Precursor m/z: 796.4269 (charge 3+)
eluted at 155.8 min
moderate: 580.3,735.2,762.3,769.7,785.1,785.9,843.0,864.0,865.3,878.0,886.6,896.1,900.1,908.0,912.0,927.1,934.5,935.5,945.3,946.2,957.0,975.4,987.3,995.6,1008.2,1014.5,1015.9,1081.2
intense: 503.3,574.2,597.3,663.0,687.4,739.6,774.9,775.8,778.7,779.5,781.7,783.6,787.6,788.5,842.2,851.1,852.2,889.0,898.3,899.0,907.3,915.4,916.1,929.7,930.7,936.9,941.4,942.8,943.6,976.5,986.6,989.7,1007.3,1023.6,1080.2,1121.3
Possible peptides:
1. NNIGVVSQEPILFGMTIAENIK [99%]
Molecular formula: C106H175N27O33S
Bond coverage: 9 of 21
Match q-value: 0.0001
Neutral mass: 2386.259 Da
Order not fixed by the main ion series: G4-V6, S7-E9, P10-F13, G14-T16, E19-I21
What each peak is: y4 at 503.3, y5 at 574.2, b6-17 at 580.3, b6 at 597.3, y6 at 687.4, b16^2 at 851.1, y16^2 at 896.1, b9 at 941.4, b18^2 at 942.8, y9 at 976.5, y19^2 at 1023.6, y20^2 at 1080.2, b21^2 at 1121.3

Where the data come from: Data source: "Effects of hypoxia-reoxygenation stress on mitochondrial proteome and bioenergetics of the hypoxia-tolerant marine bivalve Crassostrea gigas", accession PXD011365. The sample was taken from Magallana gigas. Recorded for this sample: material: gill mitochondria; extract: phosphoprotein-enriched mitochondrial proteins. Digestion was done with trypsin. Method used for fragmentation: CID. Fragments were measured at unit resolution, so match them within 0.5 m/z.